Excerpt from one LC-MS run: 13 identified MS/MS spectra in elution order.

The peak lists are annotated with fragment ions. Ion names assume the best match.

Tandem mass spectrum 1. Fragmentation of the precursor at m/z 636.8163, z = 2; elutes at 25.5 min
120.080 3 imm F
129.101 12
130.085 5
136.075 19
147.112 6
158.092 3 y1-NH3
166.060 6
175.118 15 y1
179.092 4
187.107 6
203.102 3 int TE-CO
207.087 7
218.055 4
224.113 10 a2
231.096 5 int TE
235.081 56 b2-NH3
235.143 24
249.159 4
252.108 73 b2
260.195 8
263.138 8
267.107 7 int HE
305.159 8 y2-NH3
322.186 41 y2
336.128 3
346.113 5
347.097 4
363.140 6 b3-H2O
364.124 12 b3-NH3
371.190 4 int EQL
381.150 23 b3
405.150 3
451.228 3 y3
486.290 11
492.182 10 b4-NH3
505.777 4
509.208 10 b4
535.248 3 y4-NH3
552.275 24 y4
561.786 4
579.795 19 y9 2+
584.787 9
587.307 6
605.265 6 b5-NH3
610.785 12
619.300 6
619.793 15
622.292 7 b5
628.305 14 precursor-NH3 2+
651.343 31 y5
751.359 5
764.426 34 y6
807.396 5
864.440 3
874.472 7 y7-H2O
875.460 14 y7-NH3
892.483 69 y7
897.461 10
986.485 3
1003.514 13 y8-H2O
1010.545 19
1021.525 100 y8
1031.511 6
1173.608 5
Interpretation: NHEQLVTEFR
Match confidence: very strong
Elemental formula: C55H85N17O18
Error: -6.1 ppm
Share of listed intensity explained: 72%

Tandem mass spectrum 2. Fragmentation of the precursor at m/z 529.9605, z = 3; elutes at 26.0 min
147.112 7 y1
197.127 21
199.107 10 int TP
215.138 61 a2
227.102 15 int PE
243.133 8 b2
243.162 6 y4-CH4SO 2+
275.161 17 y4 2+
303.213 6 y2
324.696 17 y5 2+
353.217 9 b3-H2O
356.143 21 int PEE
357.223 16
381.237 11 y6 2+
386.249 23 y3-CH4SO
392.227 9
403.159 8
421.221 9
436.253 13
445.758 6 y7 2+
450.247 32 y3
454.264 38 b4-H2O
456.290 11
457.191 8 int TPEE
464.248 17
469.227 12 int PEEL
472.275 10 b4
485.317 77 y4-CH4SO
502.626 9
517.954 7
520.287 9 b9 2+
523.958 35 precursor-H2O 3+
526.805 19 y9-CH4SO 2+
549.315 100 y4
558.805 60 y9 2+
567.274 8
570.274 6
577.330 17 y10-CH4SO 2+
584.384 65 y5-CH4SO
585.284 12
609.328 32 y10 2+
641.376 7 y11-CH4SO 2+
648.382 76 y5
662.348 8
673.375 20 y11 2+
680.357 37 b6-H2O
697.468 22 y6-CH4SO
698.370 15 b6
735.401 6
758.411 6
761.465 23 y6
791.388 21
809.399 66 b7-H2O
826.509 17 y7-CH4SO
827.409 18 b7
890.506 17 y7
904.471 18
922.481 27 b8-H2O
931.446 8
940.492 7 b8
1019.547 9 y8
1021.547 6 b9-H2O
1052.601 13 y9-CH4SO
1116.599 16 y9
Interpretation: EIKTPEELVVM[+15.9949]RK
Match confidence: very strong
Elemental formula: C69H122N18O22S
Error: -6.6 ppm
Share of listed intensity explained: 84%

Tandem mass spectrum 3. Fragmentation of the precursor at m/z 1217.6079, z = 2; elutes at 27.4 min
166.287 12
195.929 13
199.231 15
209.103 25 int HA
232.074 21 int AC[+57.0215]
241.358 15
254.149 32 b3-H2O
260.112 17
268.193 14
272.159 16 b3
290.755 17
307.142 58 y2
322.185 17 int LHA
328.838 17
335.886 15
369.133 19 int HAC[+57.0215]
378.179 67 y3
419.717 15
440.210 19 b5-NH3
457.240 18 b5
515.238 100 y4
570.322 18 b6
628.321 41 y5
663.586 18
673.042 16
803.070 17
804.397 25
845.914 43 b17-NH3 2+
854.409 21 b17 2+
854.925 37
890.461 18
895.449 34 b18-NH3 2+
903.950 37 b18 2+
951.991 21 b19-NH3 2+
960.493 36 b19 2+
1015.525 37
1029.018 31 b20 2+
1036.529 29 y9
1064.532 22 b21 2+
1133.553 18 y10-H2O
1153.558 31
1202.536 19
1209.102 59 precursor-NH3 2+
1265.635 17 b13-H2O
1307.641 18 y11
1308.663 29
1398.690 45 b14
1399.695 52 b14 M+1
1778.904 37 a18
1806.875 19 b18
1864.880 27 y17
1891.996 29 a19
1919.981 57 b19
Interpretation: ASLANIGSQIGDRDHATVLHAC[+57.0215]K
Match confidence: strong
Elemental formula: C101H168N34O34S
Error: -7.0 ppm
Share of listed intensity explained: 74%

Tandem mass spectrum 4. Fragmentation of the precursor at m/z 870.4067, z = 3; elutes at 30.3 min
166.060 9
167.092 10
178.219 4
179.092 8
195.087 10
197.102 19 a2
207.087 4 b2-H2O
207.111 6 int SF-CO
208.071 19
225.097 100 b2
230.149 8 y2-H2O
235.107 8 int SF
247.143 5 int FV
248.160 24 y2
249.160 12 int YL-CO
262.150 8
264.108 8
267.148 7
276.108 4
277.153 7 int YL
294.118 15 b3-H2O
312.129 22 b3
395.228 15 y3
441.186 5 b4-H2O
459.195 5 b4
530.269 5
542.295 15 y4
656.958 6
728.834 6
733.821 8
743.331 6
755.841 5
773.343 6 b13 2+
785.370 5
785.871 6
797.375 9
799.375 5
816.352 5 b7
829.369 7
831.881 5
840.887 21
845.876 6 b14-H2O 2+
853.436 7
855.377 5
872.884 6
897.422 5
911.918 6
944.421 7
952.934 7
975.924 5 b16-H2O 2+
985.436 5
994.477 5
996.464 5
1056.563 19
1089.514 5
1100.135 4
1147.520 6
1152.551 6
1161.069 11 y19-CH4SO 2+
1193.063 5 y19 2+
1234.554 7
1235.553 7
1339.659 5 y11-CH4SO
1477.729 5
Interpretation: SHSFVEEPHRHDSYLM[+15.9949]VFFTK
Match confidence: strong
Elemental formula: C119H169N31O34S
Error: -7.1 ppm
Share of listed intensity explained: 51%

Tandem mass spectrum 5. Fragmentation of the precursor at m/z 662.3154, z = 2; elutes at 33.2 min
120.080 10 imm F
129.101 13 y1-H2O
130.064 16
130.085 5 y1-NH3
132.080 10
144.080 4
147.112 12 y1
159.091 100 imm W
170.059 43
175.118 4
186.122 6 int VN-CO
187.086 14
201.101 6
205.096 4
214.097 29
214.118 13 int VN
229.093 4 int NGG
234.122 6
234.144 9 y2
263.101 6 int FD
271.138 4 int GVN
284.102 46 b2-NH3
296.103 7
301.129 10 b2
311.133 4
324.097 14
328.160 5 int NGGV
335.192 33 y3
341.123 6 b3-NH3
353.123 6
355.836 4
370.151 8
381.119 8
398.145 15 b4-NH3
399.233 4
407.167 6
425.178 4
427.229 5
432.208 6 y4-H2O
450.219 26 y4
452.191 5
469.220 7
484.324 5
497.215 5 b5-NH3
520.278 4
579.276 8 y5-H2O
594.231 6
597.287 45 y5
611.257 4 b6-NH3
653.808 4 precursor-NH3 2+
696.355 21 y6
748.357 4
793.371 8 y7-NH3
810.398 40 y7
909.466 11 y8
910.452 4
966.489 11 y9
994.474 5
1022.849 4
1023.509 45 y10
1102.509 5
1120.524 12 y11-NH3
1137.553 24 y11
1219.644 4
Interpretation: WNGGVNVFDTSK
Match confidence: very strong
Elemental formula: C59H86N16O19
Error: -7.0 ppm
Share of listed intensity explained: 68%

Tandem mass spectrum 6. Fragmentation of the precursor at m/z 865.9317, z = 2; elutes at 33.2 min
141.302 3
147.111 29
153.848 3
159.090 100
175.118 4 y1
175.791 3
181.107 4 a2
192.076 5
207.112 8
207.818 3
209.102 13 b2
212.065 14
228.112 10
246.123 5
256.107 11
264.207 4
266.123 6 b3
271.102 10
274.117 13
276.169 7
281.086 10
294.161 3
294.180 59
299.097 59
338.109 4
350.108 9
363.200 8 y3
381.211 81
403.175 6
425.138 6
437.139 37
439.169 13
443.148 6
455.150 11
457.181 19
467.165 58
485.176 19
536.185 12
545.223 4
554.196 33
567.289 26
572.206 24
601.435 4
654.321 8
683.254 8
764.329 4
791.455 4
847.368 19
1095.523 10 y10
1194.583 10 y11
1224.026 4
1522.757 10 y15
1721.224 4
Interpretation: AHGASLVATANMMLTSR
Match confidence: strong
Elemental formula: C71H123N23O23S2
Error: -6.6 ppm
Share of listed intensity explained: 8%

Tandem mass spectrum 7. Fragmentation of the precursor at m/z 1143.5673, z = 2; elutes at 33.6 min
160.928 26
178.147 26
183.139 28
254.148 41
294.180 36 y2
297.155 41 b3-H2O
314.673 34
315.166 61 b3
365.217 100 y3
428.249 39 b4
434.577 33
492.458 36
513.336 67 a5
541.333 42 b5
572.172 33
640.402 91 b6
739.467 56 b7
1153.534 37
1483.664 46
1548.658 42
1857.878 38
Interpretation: KADILVVSM[+15.9949]AENNGNYSVAFK
Match confidence: strong
Elemental formula: C100H160N26O33S
Error: -7.1 ppm
Share of listed intensity explained: 56%

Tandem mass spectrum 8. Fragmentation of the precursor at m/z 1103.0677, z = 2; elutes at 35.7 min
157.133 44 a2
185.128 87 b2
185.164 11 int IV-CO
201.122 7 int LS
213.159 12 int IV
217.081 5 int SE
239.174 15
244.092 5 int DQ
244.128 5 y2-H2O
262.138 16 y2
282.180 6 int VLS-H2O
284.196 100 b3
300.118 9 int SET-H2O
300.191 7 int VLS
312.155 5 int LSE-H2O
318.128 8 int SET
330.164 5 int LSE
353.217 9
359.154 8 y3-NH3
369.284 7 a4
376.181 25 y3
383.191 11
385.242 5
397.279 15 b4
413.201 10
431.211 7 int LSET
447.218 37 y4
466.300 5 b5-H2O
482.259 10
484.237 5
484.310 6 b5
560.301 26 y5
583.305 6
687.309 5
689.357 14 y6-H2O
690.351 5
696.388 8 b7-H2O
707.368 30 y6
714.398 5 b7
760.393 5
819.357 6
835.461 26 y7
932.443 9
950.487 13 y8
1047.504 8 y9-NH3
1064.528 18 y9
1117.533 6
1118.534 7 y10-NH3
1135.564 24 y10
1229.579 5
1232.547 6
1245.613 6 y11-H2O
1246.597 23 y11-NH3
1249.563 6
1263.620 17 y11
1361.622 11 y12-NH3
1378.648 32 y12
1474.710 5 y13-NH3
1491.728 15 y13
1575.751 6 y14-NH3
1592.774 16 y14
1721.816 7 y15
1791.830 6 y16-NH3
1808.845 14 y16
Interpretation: AIVLSETLDQANDKFLANDK
Match confidence: very strong
Elemental formula: C96H157N25O34
Error: -5.3 ppm
Share of listed intensity explained: 86%

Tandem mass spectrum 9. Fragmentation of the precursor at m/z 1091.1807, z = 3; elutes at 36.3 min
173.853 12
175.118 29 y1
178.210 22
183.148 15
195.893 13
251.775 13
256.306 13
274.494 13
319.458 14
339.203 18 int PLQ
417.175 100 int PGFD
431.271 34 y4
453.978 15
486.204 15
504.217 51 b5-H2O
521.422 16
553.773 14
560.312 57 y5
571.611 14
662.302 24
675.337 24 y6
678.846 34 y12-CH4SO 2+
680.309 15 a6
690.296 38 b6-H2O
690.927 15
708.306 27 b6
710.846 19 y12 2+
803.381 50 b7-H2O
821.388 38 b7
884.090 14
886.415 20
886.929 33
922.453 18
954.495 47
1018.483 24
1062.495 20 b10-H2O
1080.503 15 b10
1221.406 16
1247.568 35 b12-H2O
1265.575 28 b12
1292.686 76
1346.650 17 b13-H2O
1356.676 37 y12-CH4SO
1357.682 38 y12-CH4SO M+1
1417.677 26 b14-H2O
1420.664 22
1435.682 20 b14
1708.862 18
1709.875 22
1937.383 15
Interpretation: EPASHWITGTQGVAPGFDPLQM[+15.9949]M[+15.9949]IDEAGKR
Match confidence: strong
Elemental formula: C142H219N39O46S2
Error: -7.2 ppm
Share of listed intensity explained: 58%

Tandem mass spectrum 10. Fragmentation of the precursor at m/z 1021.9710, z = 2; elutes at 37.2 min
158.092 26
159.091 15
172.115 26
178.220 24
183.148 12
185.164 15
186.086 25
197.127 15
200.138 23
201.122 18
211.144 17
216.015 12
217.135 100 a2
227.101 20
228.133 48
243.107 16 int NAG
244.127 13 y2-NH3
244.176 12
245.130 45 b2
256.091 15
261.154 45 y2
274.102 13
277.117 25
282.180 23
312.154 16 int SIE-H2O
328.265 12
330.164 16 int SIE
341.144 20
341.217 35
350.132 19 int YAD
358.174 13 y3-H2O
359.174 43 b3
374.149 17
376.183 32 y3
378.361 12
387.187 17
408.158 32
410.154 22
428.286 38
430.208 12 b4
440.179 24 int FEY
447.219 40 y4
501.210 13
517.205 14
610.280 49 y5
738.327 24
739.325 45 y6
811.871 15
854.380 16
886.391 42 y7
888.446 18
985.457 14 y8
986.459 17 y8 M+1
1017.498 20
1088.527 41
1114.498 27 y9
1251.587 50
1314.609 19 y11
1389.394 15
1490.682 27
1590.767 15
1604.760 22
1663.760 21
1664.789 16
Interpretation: MINAGNGASIEVFEYADNK
Match confidence: very strong
Elemental formula: C88H135N23O31S
Error: -6.9 ppm
Share of listed intensity explained: 41%

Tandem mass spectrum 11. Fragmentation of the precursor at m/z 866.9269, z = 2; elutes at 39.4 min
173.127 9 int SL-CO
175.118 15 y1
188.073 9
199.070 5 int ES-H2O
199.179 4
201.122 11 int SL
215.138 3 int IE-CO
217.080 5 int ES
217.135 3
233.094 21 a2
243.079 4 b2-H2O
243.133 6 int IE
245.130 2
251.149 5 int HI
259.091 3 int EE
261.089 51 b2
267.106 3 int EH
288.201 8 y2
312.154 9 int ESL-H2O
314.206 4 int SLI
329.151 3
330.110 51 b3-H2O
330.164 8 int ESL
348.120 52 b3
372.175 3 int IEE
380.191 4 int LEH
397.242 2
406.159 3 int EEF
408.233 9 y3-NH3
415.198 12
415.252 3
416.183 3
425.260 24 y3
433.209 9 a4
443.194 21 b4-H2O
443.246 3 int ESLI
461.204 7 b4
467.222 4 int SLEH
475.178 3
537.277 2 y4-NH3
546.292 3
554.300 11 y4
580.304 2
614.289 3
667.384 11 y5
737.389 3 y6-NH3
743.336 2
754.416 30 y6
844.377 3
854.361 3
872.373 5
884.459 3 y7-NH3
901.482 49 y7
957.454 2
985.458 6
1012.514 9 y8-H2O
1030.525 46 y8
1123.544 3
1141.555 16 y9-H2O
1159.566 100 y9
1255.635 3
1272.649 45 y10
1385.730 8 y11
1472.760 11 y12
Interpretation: MESLIEEFSLEHIR
Match confidence: very strong
Elemental formula: C76H121N19O25S
Error: -6.3 ppm
Share of listed intensity explained: 90%

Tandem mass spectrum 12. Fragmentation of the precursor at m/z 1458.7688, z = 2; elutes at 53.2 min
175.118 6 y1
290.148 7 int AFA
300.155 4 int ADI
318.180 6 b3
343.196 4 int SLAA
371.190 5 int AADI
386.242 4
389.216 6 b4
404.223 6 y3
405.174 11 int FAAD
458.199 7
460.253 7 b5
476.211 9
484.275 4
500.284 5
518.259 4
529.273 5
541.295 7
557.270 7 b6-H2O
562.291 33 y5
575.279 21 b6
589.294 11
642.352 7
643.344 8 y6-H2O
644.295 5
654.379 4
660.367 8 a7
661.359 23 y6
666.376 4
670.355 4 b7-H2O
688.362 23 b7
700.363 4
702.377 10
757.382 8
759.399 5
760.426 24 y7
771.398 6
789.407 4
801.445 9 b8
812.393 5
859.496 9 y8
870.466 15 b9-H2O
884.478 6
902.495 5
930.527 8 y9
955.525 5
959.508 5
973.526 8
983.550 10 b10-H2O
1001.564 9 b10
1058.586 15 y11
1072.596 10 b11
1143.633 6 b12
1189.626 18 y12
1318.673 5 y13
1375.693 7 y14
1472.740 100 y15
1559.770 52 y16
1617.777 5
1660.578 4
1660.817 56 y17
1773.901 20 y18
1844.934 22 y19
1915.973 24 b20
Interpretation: VAFAADILSLAALTSPGEMGAAVVVGTTQR
Match confidence: very strong
Elemental formula: C128H214N34O41S
Error: -6.7 ppm
Share of listed intensity explained: 80%

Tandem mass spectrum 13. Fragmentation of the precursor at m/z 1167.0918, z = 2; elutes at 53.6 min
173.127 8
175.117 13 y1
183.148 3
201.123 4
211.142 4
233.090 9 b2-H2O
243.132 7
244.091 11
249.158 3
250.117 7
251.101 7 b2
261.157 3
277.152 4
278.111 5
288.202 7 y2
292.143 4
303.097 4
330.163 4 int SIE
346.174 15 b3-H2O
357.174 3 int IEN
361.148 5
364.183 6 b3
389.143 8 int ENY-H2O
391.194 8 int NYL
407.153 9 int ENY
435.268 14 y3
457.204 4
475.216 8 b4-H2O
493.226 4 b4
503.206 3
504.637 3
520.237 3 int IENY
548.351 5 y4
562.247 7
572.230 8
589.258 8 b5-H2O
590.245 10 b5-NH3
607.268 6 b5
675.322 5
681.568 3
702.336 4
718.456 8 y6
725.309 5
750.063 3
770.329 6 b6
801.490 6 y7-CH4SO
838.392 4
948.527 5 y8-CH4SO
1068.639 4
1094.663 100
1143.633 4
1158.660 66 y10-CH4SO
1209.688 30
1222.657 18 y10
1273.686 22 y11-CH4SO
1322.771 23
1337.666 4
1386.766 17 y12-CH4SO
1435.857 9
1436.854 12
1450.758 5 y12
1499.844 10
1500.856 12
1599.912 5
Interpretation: YSIENYLLDPLM[+15.9949]M[+15.9949]GLLFIR
Match confidence: very strong
Elemental formula: C108H169N23O30S2
Error: -6.7 ppm
Share of listed intensity explained: 47%

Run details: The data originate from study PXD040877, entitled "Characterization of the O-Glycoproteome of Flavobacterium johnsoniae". Sample species: Flavobacterium johnsoniae UW101. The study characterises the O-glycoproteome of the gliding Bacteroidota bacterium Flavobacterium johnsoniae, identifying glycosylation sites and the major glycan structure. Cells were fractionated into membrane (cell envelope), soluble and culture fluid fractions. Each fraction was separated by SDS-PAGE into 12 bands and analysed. Sample details: strain: UW101; material: soluble fraction; extract: SDS-PAGE gel bands, trypsin digest. Digested with trypsin. Spectrometer: Orbitrap Fusion Lumos.